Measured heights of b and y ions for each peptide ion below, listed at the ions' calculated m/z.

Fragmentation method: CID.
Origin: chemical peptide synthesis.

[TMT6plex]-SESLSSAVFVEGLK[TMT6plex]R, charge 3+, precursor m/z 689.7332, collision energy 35
317.20: 3 <b1>
323.23: 4 <y3++>
351.74: 100 <y4++>
416.27: 5 <y5++>
446.24: 37 <b2>
465.80: 3 <y6++>
532.38: 5 <y2>
533.28: 18 <b3>
539.33: 21 <y7++>
588.87: 12 <y8++>
624.39: 2 <y9++>
645.46: 9 <y3>
646.36: 28 <b4>
667.90: 48 <y10++>
702.48: 27 <y4>
711.42: 27 <y11++>
733.39: 9 <b5>
767.96: 18 <y12++>
811.48: 100 <y13++>
820.42: 7 <b6>
831.52: 30 <y5>
876.00: 33 <y14++>
891.46: 47 <b7>
930.59: 21 <y6>
947.04: 78 <b14++>
990.53: 45 <b8>
1077.66: 26 <y7>
1137.60: 12 <b9>
1176.73: 8 <y8>
1236.67: 5 <b10>
1247.77: 2 <y9>
1334.80: 3 <y10>
1365.71: 19 <b11>
1421.83: 5 <y11>
1422.73: 4 <b12>
1534.92: 1 <y12>
1535.82: 2 <b13>

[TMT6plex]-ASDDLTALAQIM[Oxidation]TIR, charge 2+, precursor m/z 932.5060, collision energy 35
503.27: 80 <b3>
618.29: 100 <b4>
903.46: 20 <b7>
1016.55: 20 <b8>
1246.72: 40 <y11>
1361.75: 40 <y12>

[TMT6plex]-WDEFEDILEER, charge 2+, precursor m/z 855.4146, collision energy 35
304.16: 32 <y2>
330.19: 2 <y5++>
387.70: 3 <y6++>
416.25: 11 <b1>
433.20: 5 <y3>
452.22: 3 <y7++>
525.76: 2 <y8++>
531.28: 56 <b2>
546.29: 5 <y4>
590.28: 1 <y9++>
647.79: 1 <y10++>
659.37: 100 <y5>
660.32: 98 <b3>
774.40: 23 <y6>
807.39: 32 <b4>
903.44: 4 <y7>
936.43: 14 <b5>
1050.51: 12 <y8>
1051.46: 95 <b6>
1164.54: 16 <b7>
1179.55: 20 <y9>
1277.63: 7 <b8>
1294.58: 10 <y10>
1406.67: 7 <b9>
1535.71: 3 <b10>

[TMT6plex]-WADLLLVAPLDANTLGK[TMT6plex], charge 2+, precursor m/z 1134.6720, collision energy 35
376.28: 3 <y1>
416.25: 5 <b1>
433.30: 9 <y2>
487.29: 5 <b2>
546.38: 3 <y3>
602.31: 56 <b3>
647.43: 15 <y4>
715.40: 34 <b4>
761.47: 2 <y5>
828.48: 66 <b5>
832.51: 24 <y6>
834.02: 1 <y14++>
941.57: 90 <b6>
947.54: 5 <y7>
1040.63: 100 <b7>
1060.62: 3 <y8>
1111.67: 78 <b8>
1157.67: 64 <y9>
1228.71: 62 <y10>
1321.81: 1 <b10>
1327.78: 26 <y11>
1436.84: 10 <b11>
1440.86: 16 <y12>
1507.87: 1 <b12>
1553.95: 6 <y13>
1667.03: 10 <y14>
1782.06: 1 <y15>
1836.05: 1 <b15>
1853.09: 2 <y16>

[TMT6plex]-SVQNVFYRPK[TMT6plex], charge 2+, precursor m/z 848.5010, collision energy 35
317.20: 29 <b1>
376.28: 16 <y1>
416.27: 30 <b2>
470.28: 2 <y5++>
473.33: 100 <y2>
519.82: 3 <y6++>
544.33: 40 <b3>
576.84: 3 <y7++>
612.34: 40 <b8++>
629.43: 28 <y3>
640.87: 9 <y8++>
658.37: 63 <b4>
660.87: 9 <b9++>
690.40: 15 <y9++>
757.44: 60 <b5>
792.49: 37 <y4>
904.51: 44 <b6>
939.56: 93 <y5>
1038.63: 34 <y6>
1067.57: 29 <b7>
1152.67: 49 <y7>
1223.67: 48 <b8>
1280.73: 55 <y8>
1320.73: 3 <b9>
1379.80: 31 <y9>

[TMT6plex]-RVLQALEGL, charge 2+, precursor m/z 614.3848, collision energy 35
363.74: 7 <b4++>
386.27: 3 <b1>
399.26: 16 <b5++>
455.81: 27 <b6++>
485.34: 2 <b2>
520.33: 100 <b7++>
548.84: 37 <b8++>
598.42: 4 <b3>
726.48: 6 <b4>
797.52: 9 <b5>
910.60: 11 <b6>
1039.65: 5 <b7>
1096.67: 2 <b8>

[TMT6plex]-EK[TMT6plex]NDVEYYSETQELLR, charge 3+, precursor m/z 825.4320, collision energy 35
359.21: 4 <b1>
401.29: 5 <y3>
415.76: 4 <b3++>
473.27: 100 <b4++>
522.81: 12 <b5++>
530.33: 2 <y4>
587.33: 50 <b6++>
658.39: 4 <y5>
668.86: 34 <b7++>
716.47: 2 <b2>
750.39: 24 <b8++>
759.44: 13 <y6>
793.91: 10 <b9++>
858.43: 12 <b10++>
888.48: 7 <y7>
908.95: 5 <b11++>
945.54: 3 <b4>
972.98: 5 <b12++>
975.51: 24 <y8>
1037.50: 20 <b13++>
1044.61: 2 <b5>
1058.54: 4 <y15++>
1094.05: 9 <b14++>
1138.57: 17 <y9>
1150.59: 11 <b15++>
1173.65: 4 <b6>
1301.64: 13 <y10>
1336.71: 1 <b7>
1430.68: 7 <y11>
1529.75: 18 <y12>

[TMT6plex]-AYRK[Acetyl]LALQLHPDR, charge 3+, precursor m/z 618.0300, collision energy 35
175.12: 3 <y1>
262.63: 1 <y4++>
301.21: 1 <b1>
310.69: 3 <b3++>
387.20: 16 <y3>
395.74: 3 <b4++>
452.28: 4 <b5++>
464.27: 2 <b2>
475.26: 2 <y8++>
487.80: 8 <b6++>
524.26: 7 <y4>
544.34: 8 <b7++>
608.37: 24 <b8++>
620.37: 1 <b3>
637.34: 6 <y5>
664.92: 15 <b9++>
733.45: 34 <b10++>
765.40: 4 <y6>
776.44: 3 <y12++>
781.97: 1 <b11++>
790.48: 2 <b4>
839.49: 100 <b12++>
878.48: 4 <y7>
903.56: 1 <b5>
949.52: 3 <y8>
974.60: 2 <b6>
1062.61: 2 <y9>
1087.68: 3 <b7>
1215.74: 3 <b8>
1232.71: 1 <y10>
1328.83: 6 <b9>

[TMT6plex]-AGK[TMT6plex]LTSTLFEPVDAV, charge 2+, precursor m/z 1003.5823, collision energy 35
358.23: 3 <b2>
500.27: 10 <y5>
559.35: 7 <b7++>
615.89: 15 <b8++>
629.31: 2 <y6>
689.43: 18 <b9++>
715.49: 4 <b3>
753.95: 99 <b10++>
776.38: 2 <y7>
802.48: 22 <b11++>
824.97: 1 <y13++>
828.57: 7 <b4>
852.01: 42 <b12++>
889.47: 3 <y8>
909.52: 100 <b13++>
929.62: 5 <b5>
945.04: 80 <b14++>
1016.65: 1 <b6>
1117.70: 6 <b7>
1178.59: 1 <y11>
1230.78: 10 <b8>
1377.85: 12 <b9>
1506.89: 33 <b10>